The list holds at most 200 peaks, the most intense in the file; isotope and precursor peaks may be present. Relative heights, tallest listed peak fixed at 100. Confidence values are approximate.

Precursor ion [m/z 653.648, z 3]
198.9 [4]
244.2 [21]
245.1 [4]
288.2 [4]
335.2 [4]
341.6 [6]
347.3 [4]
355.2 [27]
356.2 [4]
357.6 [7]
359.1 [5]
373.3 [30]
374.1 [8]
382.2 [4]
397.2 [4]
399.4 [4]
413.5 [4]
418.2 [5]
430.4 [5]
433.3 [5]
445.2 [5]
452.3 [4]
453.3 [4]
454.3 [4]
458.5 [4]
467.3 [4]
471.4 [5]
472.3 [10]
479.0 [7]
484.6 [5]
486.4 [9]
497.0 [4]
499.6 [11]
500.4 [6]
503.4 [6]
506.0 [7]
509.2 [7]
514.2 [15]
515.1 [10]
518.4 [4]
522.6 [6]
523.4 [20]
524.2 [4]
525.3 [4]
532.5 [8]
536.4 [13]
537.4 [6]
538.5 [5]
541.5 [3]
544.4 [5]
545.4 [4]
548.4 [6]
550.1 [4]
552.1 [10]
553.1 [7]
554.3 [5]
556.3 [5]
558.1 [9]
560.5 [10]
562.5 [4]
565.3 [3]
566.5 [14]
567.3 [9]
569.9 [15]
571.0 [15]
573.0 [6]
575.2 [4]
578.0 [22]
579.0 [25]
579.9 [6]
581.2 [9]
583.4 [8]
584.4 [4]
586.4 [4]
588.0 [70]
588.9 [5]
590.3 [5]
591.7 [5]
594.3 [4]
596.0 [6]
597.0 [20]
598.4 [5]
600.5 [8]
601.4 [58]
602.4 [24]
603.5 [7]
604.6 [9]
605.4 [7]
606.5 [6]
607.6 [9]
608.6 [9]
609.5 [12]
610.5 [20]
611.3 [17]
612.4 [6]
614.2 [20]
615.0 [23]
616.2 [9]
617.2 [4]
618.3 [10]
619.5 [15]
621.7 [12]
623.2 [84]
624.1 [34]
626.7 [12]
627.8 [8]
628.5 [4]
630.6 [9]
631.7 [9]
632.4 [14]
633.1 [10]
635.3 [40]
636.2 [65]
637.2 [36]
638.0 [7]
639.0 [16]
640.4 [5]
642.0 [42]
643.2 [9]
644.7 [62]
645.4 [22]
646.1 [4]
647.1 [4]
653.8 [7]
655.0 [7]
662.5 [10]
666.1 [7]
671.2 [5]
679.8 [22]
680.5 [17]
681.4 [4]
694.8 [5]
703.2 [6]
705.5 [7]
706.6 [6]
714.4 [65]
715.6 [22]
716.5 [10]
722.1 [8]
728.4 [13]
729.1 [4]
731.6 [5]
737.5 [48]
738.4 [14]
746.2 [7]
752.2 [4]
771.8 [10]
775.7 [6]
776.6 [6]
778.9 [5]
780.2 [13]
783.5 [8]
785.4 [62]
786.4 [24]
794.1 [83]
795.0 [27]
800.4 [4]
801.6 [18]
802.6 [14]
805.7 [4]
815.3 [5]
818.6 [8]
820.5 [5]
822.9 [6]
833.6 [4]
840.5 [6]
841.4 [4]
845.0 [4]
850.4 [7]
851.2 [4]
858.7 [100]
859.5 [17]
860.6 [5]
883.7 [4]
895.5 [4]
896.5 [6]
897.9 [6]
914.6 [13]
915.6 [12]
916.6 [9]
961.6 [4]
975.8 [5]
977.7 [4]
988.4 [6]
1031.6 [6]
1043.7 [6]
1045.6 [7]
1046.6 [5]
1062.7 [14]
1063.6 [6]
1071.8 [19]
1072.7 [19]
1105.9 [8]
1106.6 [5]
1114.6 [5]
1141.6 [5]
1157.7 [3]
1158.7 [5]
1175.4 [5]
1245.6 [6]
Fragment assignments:
| m/z | ion |
|---|---|
| 244.2 | y2 +PK |
| 373.3 | y3 +E |
| 486.4 | y4 +I |
| 601.4 | y5 +D |
| 785.4 | y7 +AI |
| 523.4 | b11^2 |
| 588.0 | b12^2 +E |
| 679.8 | b14^2 +AI |
| 737.5 | b15^2 +D |
| 794.1 | b16^2 +I |
| 858.7 | b17^2 +E |
| 355.2 | y3-H2O |
| 728.4 | b15-H2O^2 |
| 623.2 | y11^2 or b13^2 |
| 714.4 | y6 or b8 |
| 914.6 | y8 or y18-H2O^2 |
| 374.1 | y3+i |
| 602.4 | y5+i |
| 786.4 | y7+i |
Best match: LRGGDAGSSDEEAIDIEPK
Confidence in the match: confident, 99%
Alternative assignments: nothing close
Modified residues: none
Chemical formula: C80H131N23O34
Calculated mass: 1957.9229 Da
Matched intensity: 32%
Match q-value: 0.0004
Source protein: Methionine--tRNA ligase (metG, A0A1M5ZXV0)
Precursor neutral mass: 1957.922 Da

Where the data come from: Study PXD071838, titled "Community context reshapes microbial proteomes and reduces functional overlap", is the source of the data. Seven gut bacterial species were grown in YCFA medium with wheat straw fiber or fructose as single cultures, pairwise cultures and four-member consortia to test how community partners reshape each species' proteome. Cell pellets and culture supernatants were profiled by GeLC-MS/MS or fractionated shotgun proteomics. Protease used: trypsin. The experiment used CID for fragmentation. Fragment tolerance: 0.5 m/z.